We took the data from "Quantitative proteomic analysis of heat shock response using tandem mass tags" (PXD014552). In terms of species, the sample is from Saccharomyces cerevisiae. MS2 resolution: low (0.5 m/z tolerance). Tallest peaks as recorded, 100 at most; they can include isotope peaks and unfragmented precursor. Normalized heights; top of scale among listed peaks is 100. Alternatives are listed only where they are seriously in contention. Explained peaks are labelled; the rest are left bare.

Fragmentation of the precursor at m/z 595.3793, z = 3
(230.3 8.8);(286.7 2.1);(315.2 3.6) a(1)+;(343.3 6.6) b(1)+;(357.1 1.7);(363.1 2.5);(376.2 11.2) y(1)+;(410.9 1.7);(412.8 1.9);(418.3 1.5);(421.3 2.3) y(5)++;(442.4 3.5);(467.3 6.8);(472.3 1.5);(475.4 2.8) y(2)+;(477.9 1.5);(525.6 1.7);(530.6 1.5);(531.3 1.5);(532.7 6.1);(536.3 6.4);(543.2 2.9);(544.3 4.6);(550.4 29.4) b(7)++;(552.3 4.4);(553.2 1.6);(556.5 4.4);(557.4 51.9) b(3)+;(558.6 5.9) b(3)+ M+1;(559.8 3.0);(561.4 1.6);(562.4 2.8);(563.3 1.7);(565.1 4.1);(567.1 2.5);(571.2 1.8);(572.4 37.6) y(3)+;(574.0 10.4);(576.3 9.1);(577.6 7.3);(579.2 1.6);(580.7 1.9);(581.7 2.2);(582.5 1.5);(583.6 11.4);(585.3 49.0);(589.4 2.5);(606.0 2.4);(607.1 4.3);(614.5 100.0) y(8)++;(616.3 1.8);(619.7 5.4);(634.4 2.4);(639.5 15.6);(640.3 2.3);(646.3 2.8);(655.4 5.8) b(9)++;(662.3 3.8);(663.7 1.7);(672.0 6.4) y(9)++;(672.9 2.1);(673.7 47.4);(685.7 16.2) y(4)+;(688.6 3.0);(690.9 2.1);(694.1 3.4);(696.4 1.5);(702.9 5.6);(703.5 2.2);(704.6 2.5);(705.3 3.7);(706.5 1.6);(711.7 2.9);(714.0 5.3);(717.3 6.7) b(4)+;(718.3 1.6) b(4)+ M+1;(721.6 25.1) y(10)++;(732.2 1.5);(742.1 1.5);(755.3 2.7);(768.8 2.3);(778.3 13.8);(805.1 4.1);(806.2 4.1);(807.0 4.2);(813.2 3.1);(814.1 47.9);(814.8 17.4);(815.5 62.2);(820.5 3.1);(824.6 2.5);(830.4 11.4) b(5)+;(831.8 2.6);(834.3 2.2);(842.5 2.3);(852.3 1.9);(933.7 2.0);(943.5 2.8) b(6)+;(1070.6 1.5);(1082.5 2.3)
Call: [+229.1629]-IVDC[+57.0215]IIRLPVK[+229.1629]
Confidence: 99%
Not ruled out: n/a
Modifications: a TMT 6/10/11-plex tag on the N-terminus, carbamidomethylation on C4 and a TMT 6/10/11-plex tag on K11
Elemental formula: C76[13C]8H148N18[15N]2O19S
Calculated monoisotopic mass: 1783.1159 Da
Error: +0.1 ppm
Intensity explained: 40%
From protein: Fatty acid synthase subunit beta (FAS1, P07149)
Organism: Saccharomyces cerevisiae
Residues the ladder does not order: none